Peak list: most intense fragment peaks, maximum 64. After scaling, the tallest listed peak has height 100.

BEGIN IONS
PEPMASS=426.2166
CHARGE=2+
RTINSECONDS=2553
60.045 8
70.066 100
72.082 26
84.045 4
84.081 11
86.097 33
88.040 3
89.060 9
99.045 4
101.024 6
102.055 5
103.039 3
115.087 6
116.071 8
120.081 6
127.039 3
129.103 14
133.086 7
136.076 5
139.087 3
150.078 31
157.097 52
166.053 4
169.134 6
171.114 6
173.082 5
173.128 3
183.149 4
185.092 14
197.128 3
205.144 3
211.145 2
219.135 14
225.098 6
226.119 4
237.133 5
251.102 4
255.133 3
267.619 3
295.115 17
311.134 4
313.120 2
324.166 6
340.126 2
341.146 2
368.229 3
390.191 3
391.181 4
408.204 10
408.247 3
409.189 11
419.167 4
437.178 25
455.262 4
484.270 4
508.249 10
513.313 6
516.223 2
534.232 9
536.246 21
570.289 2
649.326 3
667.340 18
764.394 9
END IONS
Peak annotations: a1 at 60.045, P immonium at 70.066, V immonium at 72.082, L/I immonium at 86.097, D immonium at 88.040, a2 at 157.097, b2 at 185.092, internal SH at 225.098, internal HV at 237.133, b6²⁺ at 311.134, internal SHV at 324.166, internal DSH at 340.126, y3 at 368.229, internal PDSH at 437.178, y4 at 455.262, internal PPDSH at 534.232, internal PDSHV at 536.246, y5 at 570.289, y6-H2O at 649.326, y6 at 667.340, y7 at 764.394
Best match: SPPDSHVL
Probability: 99%
Close rivals: -
Modifications: none
Molecular formula: C37H58N10O13
Precursor error: +0.2 ppm
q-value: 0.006
Organism: Homo sapiens
Neutral mass: 850.419 Da

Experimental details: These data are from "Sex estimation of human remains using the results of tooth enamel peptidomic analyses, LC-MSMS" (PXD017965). Derived from Homo sapiens. The sample: material: tooth enamel (archaeological remains). Enzyme field: none; sample not digested. For these measurements the instrument was Q Exactive.